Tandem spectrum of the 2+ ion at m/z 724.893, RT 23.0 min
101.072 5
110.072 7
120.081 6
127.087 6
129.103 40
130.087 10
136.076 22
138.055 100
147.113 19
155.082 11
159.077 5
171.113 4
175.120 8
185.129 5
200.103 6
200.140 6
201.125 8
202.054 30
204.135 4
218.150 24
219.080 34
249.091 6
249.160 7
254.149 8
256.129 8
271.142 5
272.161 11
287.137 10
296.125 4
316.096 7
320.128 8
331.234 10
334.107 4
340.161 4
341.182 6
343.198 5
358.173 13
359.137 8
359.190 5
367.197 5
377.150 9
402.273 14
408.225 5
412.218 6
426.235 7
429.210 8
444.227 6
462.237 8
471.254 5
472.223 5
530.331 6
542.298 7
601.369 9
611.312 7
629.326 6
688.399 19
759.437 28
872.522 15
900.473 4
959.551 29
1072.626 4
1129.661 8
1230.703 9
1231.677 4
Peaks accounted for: 101.072: imm(Q); 129.103: y1-H2O; 130.087: y1-NH3; 147.113: y1; 155.082: b2-CH4SO; 200.140: y2-H2O; 201.125: y2-NH3; 218.150: y2; 219.080: b2; 254.149: int. TGL-H2O; 256.129: b3-CH4SO; 271.142: int. AQA; 272.161: int. TGL; 287.137: int. SAQ; 320.128: b3; 331.234: y3; 343.198: int. LASA; 358.173: int. ASAQ; 359.137: b4-H2O; 359.190: int. TGLS; 377.150: b4; 402.273: y4; 426.235: b5-CH4SO; 472.223: b5-H2O; 530.331: y5; 601.369: y6; 688.399: y7; 759.437: y8; 872.522: y9; 959.551: y10; 1129.661: y12; 1230.703: y13
Putative IDs:
#1 AM(+15.99)TGLSLASAQAIAK, high, 99%
PTMs: oxidation on M2; Bonds covered: 13 of 14; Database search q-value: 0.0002; Taxon: Nitrospira moscoviensis

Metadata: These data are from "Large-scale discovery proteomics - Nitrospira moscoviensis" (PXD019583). Source species: Nitrospira moscoviensis. Conditions of this sample: strain: M-1; genome: NZ_CP011801.1; material: cells; medium: NOB mineral salts medium with nitrite; setting: membrane bioreactor, steady state; extract: membrane protein fraction (DDM solubilised). Digestion protease: trypsin. The mass spectrometer was Q Exactive.